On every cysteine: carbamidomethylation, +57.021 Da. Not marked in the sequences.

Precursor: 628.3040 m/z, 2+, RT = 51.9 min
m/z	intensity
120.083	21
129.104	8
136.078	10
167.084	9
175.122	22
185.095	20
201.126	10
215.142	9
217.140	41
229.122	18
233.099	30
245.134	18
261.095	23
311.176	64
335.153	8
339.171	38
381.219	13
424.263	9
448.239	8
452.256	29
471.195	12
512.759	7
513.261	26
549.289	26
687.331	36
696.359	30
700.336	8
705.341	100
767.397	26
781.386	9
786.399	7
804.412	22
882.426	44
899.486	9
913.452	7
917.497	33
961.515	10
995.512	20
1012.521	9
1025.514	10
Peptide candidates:
- EMIDAFTICR (0.99)
Modifications: only the fixed ones | Chemical formula: C53H86N14O17S2 | Theoretical neutral mass: 1254.5737 Da | Share of listed intensity explained: 31% | Bond coverage: 8 of 9 | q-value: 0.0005 | Source protein: 1,4-dihydroxy-2-naphthoyl-CoA synthase (menB, A0A1D2LP08) | Position in protein: 44-53 | Protein's organism: Brochothrix thermosphacta | Cleavage: one end was not made by the enzyme | Order not shown by the fragments: E1-M2
Interpreted peaks: imm. F (120.083) | y1 (175.122) | a2 (233.099) | b2 (261.095) | y2 (335.153) | y3 (448.239) | b4-18 (471.195) | y4 (549.289) | y5 (696.359) | y6 (767.397) | y7 (882.426) | y8 (995.512)

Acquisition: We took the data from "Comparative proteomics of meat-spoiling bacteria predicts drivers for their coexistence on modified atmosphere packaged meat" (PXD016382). Peptides were generated by digestion with trypsin. Instrument: Q Exactive HF-X (fragmentation by HCD).